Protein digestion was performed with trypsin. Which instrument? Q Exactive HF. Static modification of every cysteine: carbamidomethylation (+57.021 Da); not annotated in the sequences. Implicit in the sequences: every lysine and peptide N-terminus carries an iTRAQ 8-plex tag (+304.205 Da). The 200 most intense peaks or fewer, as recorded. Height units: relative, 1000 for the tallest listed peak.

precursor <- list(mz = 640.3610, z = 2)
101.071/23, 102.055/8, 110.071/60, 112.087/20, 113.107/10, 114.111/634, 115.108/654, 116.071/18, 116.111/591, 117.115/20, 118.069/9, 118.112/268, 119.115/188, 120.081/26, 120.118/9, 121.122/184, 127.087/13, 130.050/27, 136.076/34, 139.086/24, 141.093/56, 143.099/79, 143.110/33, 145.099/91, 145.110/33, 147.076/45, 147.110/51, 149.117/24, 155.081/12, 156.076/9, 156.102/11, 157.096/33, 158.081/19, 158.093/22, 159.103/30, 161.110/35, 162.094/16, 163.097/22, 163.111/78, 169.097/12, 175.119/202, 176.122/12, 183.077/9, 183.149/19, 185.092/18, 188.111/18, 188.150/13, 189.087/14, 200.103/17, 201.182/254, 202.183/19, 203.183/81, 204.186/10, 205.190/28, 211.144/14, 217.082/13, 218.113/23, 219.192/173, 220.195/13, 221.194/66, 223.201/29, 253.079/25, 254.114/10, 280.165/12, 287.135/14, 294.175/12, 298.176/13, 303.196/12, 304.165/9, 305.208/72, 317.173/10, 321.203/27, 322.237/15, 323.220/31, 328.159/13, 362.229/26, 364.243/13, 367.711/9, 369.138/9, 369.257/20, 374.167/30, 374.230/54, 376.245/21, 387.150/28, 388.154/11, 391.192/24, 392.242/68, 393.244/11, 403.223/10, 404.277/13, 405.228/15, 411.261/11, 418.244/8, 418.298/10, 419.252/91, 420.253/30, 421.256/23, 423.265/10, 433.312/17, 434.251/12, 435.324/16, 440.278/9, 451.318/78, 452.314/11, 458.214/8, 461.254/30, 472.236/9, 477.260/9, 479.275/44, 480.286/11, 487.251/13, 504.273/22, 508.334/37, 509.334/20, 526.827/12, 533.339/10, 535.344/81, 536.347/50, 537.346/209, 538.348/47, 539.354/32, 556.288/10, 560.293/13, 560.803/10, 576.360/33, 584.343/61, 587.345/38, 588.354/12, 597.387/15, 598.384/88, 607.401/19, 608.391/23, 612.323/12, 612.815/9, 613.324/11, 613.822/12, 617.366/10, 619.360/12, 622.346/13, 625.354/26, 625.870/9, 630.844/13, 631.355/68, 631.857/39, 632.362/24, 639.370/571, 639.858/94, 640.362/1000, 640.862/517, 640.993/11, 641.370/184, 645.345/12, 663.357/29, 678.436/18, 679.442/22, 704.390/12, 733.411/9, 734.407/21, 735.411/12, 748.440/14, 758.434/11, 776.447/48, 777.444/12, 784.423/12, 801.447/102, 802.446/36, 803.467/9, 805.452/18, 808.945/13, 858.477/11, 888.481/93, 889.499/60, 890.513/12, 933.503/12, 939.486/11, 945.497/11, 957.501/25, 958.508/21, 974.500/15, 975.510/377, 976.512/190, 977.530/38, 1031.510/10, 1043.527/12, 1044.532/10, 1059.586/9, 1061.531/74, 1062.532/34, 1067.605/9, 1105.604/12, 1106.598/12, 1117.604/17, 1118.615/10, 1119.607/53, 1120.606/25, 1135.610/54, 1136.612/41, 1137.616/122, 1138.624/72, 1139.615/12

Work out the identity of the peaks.
immonium E at 102.055; immonium R-NH3 at 112.087; reporter ion at 113.107; reporter ion at 114.111; reporter ion at 115.108; reporter ion at 116.111; reporter ion at 117.115; reporter ion at 118.112; reporter ion at 119.115; reporter ion at 120.118; reporter ion at 121.122; y1-NH3 at 158.093; y1 at 175.119; y1 isotope at 176.122; y2-NH3 at 287.135; y2 at 304.165; a1 at 364.243; y3-NH3 at 374.167; y3 at 391.192; b1 at 392.242; b1 isotope at 393.244; b2 at 479.275; y4-NH3 at 487.251; y4 at 504.273; y5 at 617.366; precursor-H2O^2 at 631.355; precursor-H2O^2 isotope at 631.857; precursor-H2O^2 2nd isotope at 632.362; precursor^2 at 640.362; precursor^2 isotope at 640.862; b4-H2O at 645.345; b4 at 663.357; y6 at 704.390; b5-H2O at 758.434; b5 at 776.447; b5 isotope at 777.444; y7-NH3 at 784.423; y7 at 801.447; y7 isotope at 802.446; y8 at 888.481; b8 at 1105.604; b8 isotope at 1106.598

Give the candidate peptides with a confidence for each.
SSPSIISER (very high, 99%)

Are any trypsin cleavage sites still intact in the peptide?
No.